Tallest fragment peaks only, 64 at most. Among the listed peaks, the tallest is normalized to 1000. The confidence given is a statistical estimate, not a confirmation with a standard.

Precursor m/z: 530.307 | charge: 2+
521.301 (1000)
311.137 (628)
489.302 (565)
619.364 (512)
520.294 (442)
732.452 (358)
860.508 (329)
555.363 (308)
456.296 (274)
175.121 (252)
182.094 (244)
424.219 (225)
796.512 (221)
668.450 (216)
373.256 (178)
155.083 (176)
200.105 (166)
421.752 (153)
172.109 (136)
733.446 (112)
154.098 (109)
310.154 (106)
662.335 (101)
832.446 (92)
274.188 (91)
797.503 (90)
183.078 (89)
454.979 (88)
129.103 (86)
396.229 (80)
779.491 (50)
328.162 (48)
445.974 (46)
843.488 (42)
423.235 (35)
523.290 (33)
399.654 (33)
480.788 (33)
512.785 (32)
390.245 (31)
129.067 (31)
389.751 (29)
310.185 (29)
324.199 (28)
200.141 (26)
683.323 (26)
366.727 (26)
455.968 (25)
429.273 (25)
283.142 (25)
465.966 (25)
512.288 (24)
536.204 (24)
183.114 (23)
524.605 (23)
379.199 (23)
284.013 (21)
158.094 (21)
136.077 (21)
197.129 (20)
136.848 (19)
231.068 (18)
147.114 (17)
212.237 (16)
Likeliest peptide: QAQLVM[+15.9949]VVR (99%)
Mods: oxidation on M6; Formula: C45H82N14O13S; Calculated monoisotopic mass: 1058.5907 Da; Matched intensity: 72%; Bonds covered: 7 of 8; Source protein: Mitochondrial import inner membrane translocase subunit TIM44 (TIMM44, O43615); Residues: 394-402; Organism: Homo sapiens; Order taken from the database: Q1-A2
Fragment ions: 175.12 is y1; 274.19 is y2; 373.26 is y3; 520.29 is y4; 619.36 is y5; 310.19 is y5(2+); 732.45 is y6; 366.73 is y6(2+); 860.51 is y7; 200.11 is b2; 328.16 is b3; 158.09 is y1-17; 456.30 is y4-64; 555.36 is y5-64; 668.45 is y6-64; 796.51 is y7-64; 843.49 is y7-17; 182.09 is b2-18; 183.08 is b2-17; 310.15 is b3-18; 311.14 is b3-17; 423.24 is b4-18; 424.22 is b4-17; 523.29 is b5-17; 172.11 is a2; 521.30 is parent-18(2+)

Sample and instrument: The specimen is from Homo sapiens. Fragmentation technique: HCD.